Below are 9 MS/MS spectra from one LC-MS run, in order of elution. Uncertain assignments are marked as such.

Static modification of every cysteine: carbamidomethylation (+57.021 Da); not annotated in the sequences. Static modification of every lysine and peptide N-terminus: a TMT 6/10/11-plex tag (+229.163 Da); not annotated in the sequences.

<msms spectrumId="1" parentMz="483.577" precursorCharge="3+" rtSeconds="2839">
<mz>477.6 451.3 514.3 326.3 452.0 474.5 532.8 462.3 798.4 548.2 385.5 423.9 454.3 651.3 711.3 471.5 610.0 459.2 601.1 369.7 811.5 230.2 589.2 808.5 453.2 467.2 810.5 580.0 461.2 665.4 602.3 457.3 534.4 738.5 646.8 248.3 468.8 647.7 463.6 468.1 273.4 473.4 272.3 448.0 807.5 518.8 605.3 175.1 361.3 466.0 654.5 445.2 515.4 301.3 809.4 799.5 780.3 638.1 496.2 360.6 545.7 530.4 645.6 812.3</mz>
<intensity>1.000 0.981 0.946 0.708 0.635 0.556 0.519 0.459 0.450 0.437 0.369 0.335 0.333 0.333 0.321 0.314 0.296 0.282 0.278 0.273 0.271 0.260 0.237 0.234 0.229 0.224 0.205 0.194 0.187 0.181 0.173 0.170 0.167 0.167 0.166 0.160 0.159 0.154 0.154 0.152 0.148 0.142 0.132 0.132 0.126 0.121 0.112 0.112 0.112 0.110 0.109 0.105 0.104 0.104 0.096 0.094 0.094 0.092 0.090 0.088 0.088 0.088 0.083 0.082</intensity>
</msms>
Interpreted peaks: y1 +R = 175.1, y2 +P = 272.3, y3 +L = 385.5, y4 +E = 514.3, y5 +H = 651.3, y5(2+) = 326.3, y6 +S = 738.5, y6(2+) = 369.7, y7(2+) +Y = 451.3, y9(2+) +SA = 530.4, b3 +CSA = 548.2, b4 +Y = 711.3, b5 +S = 798.4, b7(2+) +HE = 532.8, b8(2+) +L = 589.2, b9(2+) +P = 638.1, b5-18 = 780.3, b2-18 or b6-18(2+) = 459.2, precursor-18(3+) = 477.6, y4 13C = 515.4, b5 13C = 799.5
Interpretation: CSAYSHELPR, very high
Mods: only the fixed ones | Explained intensity: 48% | Species: Paratrimastix pyriformis

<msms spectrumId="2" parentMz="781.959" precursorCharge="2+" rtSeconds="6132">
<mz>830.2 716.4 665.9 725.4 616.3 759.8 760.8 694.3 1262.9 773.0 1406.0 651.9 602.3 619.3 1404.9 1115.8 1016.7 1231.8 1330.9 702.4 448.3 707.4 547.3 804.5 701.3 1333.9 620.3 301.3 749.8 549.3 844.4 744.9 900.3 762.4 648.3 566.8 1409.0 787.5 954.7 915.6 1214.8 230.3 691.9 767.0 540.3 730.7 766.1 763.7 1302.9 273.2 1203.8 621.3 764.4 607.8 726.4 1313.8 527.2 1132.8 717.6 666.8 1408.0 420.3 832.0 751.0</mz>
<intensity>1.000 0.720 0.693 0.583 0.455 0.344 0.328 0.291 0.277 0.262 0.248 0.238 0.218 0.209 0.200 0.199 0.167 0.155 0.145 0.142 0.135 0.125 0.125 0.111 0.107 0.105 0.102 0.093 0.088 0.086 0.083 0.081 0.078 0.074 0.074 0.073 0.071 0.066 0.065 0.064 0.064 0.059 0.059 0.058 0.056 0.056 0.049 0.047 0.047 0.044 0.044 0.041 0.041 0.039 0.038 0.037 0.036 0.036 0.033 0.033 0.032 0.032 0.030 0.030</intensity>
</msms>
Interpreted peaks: y8 = 759.8, y9 +R = 915.6, y10 +T = 1016.7, y11 +V = 1115.8, y12 +F = 1262.9, b1 +A = 301.3, b2 +F = 448.3, b3 +V = 547.3, b5 +TR = 804.5, b9 = 1132.8, b10 +V = 1231.8, b10(2+) = 616.3, b11 +V = 1330.9, b11(2+) = 665.9, b12(2+) +T = 716.4, b5-17 = 787.5, b10-17 = 1214.8, b11-17 = 1313.8, a1 = 273.2, a2 = 420.3, a10 = 1203.8, a11 = 1302.9, precursor-18(2+) = 773.0
Interpretation: AFVTRPSSGVVTL, very high
Mods: only the fixed ones | Explained intensity: 44% | Species: Paratrimastix pyriformis

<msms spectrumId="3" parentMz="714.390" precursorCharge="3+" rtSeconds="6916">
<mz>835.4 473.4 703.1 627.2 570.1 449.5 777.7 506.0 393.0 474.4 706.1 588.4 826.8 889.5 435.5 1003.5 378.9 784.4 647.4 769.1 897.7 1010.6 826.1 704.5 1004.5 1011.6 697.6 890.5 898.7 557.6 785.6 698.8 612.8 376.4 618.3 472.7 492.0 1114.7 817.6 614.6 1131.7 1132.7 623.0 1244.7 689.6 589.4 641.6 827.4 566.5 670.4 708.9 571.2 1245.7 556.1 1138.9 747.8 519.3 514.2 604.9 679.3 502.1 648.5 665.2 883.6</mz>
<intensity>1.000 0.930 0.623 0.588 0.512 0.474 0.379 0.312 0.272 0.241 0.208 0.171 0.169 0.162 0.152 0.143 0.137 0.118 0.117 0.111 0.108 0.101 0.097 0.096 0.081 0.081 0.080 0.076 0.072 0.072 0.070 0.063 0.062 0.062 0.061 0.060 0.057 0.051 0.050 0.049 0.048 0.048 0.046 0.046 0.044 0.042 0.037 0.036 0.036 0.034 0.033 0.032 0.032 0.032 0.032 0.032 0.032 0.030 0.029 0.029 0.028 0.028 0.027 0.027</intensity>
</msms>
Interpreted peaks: y1 +K = 376.4, y2 +P = 473.4, y3 +D = 588.4, y5 +WD = 889.5, y6 +N = 1003.5, y7 +Q = 1131.7, y7(2+) = 566.5, y8 +L = 1244.7, y8(2+) = 623.0, y10(2+) +HL = 747.8, b2 +W(kyn)V = 519.3, b3 +Q = 647.4, b4 +H = 784.4, b4(2+) = 393.0, b5 +L = 897.7, b5(2+) = 449.5, b6 +L = 1010.6, b6(2+) = 506.0, b7(2+) +Q = 570.1, b8(2+) +N = 627.2, b10(2+) +WD = 777.7, b11(2+) +D = 835.4, b12(2+) +P = 883.6, b11-18(2+) = 826.1, y2 13C = 474.4, y3 13C = 589.4, b3 13C = 648.5, y5 13C = 890.5, b5 13C = 898.7, y6 13C = 1004.5, b6 13C = 1011.6, y8 13C = 1245.7
Interpretation: W(kyn)VQHLLQNWDDPK, high
Mods: oxidation to kynurenine on W1 | Explained intensity: 71% | Species: Paratrimastix pyriformis

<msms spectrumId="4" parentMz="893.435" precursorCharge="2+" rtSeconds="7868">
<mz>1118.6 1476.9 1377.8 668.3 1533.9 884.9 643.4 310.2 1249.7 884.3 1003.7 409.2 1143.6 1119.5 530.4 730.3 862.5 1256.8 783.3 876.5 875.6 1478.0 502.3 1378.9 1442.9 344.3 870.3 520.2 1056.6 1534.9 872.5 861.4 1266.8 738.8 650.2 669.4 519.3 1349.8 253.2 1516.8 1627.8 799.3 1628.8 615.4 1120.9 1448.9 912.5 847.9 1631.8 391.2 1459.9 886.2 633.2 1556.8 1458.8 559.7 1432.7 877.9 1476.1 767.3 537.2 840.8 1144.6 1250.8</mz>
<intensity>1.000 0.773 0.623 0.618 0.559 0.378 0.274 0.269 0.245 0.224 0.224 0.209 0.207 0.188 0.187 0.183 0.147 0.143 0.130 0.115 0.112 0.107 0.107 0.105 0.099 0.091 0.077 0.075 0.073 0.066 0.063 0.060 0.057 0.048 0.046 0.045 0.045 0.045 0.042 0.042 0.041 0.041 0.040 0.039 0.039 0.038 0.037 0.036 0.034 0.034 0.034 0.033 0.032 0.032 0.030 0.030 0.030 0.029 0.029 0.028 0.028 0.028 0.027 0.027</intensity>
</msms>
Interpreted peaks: y2 +PH = 253.2, y3 +G = 310.2, y4 +V = 409.2, y5 +Q = 537.2, y6 +M = 668.3, y7 +D = 783.3, y9 +CI = 1056.6, y10 +S = 1143.6, y11 +L = 1256.8, y12 +W = 1442.9, b1 +N = 344.3, b2 +W = 530.4, b3 +L = 643.4, b4 +S = 730.3, b6 +CI = 1003.7, b7 +D = 1118.6, b8 +M = 1249.7, b9 +Q = 1377.8, b10 +V = 1476.9, b11 +G = 1533.9, y4-18 = 391.2, y5-18 = 519.3, b5-18 = 872.5, b10-18 = 1458.8, b10-17 = 1459.9, b11-17 = 1516.8, a2 = 502.3, a3 = 615.4, a5 = 862.5, a9 = 1349.8, a10 = 1448.9, precursor-18(2+) = 884.9, y6 13C = 669.4, b7 13C = 1119.5, y10 13C = 1144.6, b8 13C = 1250.8, b9 13C = 1378.9, b10 13C = 1478.0, b11 13C = 1534.9
Interpretation: NWLSCIDMQVGPH, very high
Mods: only the fixed ones | Explained intensity: 85%

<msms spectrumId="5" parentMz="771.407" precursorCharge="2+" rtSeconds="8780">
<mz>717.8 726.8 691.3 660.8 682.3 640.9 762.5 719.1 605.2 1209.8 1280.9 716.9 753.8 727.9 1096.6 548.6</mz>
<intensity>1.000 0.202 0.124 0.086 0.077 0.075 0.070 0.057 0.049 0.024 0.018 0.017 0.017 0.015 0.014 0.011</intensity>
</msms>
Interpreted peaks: b8 = 1096.6, b9 +I = 1209.8, b10 +A = 1280.9, precursor-18(2+) = 762.5
Interpretation: FYAIDADAIATAA, high
Mods: only the fixed ones | Explained intensity: 7% | Species: Paratrimastix pyriformis

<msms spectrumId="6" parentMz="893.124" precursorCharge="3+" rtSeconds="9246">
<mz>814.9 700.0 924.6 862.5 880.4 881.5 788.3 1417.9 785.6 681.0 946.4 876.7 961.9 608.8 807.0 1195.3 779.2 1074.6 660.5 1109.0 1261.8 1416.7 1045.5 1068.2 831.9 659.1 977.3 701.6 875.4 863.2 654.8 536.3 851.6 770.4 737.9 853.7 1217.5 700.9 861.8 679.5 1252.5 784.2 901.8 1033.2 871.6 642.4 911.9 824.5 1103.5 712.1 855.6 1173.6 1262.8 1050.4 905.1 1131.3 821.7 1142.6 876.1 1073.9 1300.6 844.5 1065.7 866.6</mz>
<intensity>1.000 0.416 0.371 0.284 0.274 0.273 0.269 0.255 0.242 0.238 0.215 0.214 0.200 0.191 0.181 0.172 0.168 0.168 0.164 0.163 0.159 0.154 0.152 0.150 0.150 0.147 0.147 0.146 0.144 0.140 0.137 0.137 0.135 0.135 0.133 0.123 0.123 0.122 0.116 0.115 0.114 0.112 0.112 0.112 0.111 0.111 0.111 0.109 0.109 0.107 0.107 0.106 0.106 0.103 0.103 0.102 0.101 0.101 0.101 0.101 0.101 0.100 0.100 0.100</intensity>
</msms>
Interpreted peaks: y5 = 660.5, y9 = 1103.5, y11 +GT = 1261.8, y12(2+) +V = 681.0, b12 = 1416.7, b21(2+) = 1195.3, b22(2+) +N = 1252.5, y5-18 = 642.4, b12-18(2+) = 700.0, y6 or b14(2+) = 788.3, b15-18(2+) or b6 = 814.9, y11 13C = 1262.8
Interpretation: VDALGESTDVTVGTAMLQQ(deam)LENR, very low or VDALGESTDVTVGTAMLQQLEN(deam)R, very low or VDALGESTDVTVGTAMLQ(deam)QLENR, very low

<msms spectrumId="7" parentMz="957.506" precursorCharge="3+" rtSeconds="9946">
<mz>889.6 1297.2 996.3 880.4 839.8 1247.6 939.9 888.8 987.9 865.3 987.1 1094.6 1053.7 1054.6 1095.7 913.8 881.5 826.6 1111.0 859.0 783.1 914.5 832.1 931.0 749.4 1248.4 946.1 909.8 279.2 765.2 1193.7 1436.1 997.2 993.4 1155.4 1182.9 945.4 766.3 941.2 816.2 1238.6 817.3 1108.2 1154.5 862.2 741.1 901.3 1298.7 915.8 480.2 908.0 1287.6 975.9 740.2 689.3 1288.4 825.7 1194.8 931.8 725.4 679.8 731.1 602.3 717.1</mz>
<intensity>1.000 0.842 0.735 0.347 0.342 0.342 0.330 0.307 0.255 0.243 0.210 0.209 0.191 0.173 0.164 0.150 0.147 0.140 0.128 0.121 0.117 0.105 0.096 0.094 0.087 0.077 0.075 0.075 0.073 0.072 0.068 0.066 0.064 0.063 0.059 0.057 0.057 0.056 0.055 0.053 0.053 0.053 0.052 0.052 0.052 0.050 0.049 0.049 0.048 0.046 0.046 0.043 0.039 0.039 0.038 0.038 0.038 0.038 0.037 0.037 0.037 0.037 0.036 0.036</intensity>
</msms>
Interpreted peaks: y2 +FL = 279.2, y9 = 880.4, y10 +L = 993.4, y11 +T = 1094.6, y12 +V = 1193.7, b6 = 826.6, b13(2+) = 783.1, b14(2+) +I = 839.8, b15(2+) +V = 888.8, b16(2+) +T = 939.9, b17(2+) +L = 996.3, b18(2+) +D = 1053.7, b20(2+) +GG = 1111.0, b22(2+) +SG = 1182.9, b23(2+) +E = 1247.6, b17-18(2+) = 987.1, y9 13C = 881.5, y11 13C = 1095.7, y12 13C = 1194.8
Interpretation: ITLPDGTHLGNTDIVTLDGGSGEVFL, very high
Mods: only the fixed ones | Explained intensity: 45% | Species: Paratrimastix pyriformis

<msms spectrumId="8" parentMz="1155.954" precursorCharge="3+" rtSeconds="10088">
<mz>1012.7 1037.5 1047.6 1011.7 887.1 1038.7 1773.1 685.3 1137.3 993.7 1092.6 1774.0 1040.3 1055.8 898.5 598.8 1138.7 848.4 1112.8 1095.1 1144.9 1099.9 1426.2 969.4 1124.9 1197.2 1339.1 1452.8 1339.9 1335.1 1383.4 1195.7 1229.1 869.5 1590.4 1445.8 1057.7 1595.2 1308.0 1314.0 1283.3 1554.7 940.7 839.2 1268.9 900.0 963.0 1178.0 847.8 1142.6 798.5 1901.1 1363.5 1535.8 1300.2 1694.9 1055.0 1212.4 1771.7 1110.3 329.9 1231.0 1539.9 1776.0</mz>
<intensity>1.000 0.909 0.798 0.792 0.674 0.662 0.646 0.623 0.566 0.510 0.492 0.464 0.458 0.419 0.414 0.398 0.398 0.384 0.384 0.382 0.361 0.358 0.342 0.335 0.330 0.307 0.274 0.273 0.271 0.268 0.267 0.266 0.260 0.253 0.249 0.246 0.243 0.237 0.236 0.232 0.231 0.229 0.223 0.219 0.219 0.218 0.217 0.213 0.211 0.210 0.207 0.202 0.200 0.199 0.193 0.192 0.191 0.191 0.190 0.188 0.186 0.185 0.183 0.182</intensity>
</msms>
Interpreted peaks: y6 = 685.3, y7 +L = 798.5, y8 +A = 869.5, y9 +A = 940.7, y10 +P = 1037.5, y12 +AC = 1268.9, y14 +LA = 1452.8, y17(2+) +PGS = 847.8, b7 = 898.5, b8 +I = 1011.7, b10 +PS = 1195.7, b14 = 1773.1, b19(2+) = 1099.9, b24(2+) = 1335.1, y26-18(2+) = 1383.4, b8-18 = 993.7, y15 or b28(2+) = 1539.9, y10 13C = 1038.7, b14 13C = 1774.0
Interpretation: AALPTSQIPSLDWYPGSLAACPAALSPLVNR, very high
Mods: only the fixed ones | Explained intensity: 35% | Species: Paratrimastix pyriformis

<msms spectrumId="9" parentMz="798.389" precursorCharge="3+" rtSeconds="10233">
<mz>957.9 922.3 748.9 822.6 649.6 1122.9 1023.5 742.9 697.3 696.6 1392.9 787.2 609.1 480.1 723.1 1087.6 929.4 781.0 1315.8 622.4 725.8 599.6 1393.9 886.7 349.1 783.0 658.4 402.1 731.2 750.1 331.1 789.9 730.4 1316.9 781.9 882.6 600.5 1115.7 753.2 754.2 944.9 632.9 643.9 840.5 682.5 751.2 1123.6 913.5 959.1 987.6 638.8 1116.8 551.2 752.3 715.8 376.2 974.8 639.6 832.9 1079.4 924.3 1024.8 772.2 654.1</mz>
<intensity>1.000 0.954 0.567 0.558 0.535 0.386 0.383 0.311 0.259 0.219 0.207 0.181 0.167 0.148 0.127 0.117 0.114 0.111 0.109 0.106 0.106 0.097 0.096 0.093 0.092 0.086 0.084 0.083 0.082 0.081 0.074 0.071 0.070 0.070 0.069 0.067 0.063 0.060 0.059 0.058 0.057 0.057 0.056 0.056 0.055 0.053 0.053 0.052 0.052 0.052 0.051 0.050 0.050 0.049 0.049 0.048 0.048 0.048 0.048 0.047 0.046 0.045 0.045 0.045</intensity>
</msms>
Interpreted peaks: y3 +QAM = 349.1, y4 +M = 480.1, y5 +A = 551.2, y6 +A = 622.4, b6 = 840.5, b7 +F = 987.6, b8 +Q = 1115.7, b9(2+) +T = 609.1, b10 +V = 1315.8, b10(2+) = 658.4, b11(2+) +E = 723.1, b12(2+) +Q = 787.2, b13(2+) +A = 822.6, b14(2+) +Q = 886.7, b15(2+) +A = 922.3, b16(2+) +A = 957.9, b19(2+) +MQA = 1122.9, y3-18 = 331.1, b10-18(2+) = 649.6, b8 13C = 1116.8, b10 13C = 1316.9
Interpretation: GFGYVSFQTVEQAQAAMQAM, high
Mods: only the fixed ones | Explained intensity: 53% | Species: Paratrimastix pyriformis

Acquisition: The sample material stems from Paratrimastix pyriformis. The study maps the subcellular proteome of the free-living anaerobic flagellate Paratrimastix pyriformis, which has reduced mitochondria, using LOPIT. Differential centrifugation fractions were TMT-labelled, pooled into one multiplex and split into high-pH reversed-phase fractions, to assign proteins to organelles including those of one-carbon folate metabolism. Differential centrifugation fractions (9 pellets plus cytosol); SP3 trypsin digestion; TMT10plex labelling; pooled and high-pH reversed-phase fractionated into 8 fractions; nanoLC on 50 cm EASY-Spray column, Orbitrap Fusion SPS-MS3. Sample conditions: material: cells; tmt channels: differential centrifugation subcellular fractions (LOPIT). The peptides come from proteins digested with trypsin. The instrument in this experiment was Orbitrap Fusion; ions were fragmented by CID. Fragment m/z values are accurate only to about 0.5.